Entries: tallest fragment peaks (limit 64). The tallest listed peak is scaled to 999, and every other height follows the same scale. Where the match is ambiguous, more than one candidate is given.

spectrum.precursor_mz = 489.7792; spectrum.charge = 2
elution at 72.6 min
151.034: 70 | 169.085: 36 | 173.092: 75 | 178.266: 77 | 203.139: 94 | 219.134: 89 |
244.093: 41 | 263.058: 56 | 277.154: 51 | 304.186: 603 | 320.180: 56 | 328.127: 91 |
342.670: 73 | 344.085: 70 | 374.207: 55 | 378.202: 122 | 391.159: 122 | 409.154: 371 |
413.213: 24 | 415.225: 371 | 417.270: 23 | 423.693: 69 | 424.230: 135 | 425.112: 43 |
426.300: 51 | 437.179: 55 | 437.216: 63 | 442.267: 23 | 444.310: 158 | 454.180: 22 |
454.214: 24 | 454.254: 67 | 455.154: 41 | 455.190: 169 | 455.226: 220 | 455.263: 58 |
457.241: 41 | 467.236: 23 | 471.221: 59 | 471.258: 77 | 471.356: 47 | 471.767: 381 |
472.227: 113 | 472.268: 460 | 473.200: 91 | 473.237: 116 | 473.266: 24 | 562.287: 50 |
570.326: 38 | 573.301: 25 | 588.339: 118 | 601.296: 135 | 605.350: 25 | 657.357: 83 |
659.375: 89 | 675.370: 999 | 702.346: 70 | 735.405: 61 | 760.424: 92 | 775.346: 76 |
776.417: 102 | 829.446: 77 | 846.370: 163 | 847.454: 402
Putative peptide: PYLTSITAL (99%)
Modified residues: none | Elemental formula: C46H75N9O14 | Calculated monoisotopic mass: 977.5433 Da | Mass error: +0.5 ppm | Intensity explained: 34% | Cleavages seen: 5 of 8 | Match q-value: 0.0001 | Protein: Microtubule-associated protein 1A (MAP1A, P78559) | Location: 242-250 | Precursor neutral mass: 977.544 Da | Order not shown by the fragments: P1-L3, T4-S5
What each peak is: 203.14 -> y2, 304.19 -> y3, 374.21 -> b3, 378.20 -> int YLT, 417.27 -> y4, 457.24 -> b4-H2O, 562.29 -> b5, 605.35 -> y6, 657.36 -> b6-H2O, 675.37 -> b6, 776.42 -> b7, 829.45 -> b8-H2O, 847.45 -> b8

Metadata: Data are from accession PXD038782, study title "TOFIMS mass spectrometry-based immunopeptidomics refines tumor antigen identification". The sample under study is from Homo sapiens. Conditions of this sample: extract: HLA ligand immunoaffinity purification; method: Orbitrap Fusion Lumos DDA. No enzymatic digestion preceded the measurement of these peptides. Fragmentation type: CID.